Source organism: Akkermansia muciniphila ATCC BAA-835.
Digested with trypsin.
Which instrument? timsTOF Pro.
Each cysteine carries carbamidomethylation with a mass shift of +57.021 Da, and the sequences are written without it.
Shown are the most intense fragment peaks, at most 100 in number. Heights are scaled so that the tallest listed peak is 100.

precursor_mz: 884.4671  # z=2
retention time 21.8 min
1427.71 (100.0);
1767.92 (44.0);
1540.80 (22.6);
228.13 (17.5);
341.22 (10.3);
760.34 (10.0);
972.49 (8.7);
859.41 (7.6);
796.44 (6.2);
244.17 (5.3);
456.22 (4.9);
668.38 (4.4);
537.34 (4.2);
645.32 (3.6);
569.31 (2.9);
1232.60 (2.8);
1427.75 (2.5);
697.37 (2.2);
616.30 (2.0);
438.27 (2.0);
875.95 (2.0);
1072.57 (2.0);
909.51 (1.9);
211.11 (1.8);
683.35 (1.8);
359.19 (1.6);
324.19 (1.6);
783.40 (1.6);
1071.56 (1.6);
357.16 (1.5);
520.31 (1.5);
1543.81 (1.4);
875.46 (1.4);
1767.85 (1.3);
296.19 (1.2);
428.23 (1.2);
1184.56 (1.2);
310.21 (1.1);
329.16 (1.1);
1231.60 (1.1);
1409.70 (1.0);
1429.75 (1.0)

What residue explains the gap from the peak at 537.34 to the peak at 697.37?
With a residue mass of 160.03, cysteine (C) with carbamidomethylation matches the gap of 160.03.

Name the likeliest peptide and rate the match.
LNIPVCVLVDTNADPK
Match probability: 99%
Close rivals: nothing close

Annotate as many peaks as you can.
y13 1427.71, prec 1767.92, y14 1540.80, b2 228.13, b3 341.22, y7 760.34, y9 972.49, y8 859.41, b7 796.44, y2 244.17, int PVCV 456.22, int PVCVLV 668.38, b5 537.34, y6 645.32, int PVCVL 569.31, b6 697.37, y11 2+ 616.30, b4 438.27, prec-NH3 2+ 875.95, y10 isotope 1072.57, b8 909.51, b2-NH3 211.11, y3 359.19, y10 1071.56, int PVC 357.16, b5-NH3 520.31, prec-H2O 2+ 875.46, int IPV 310.21, y11 1231.60, y13-H2O 1409.70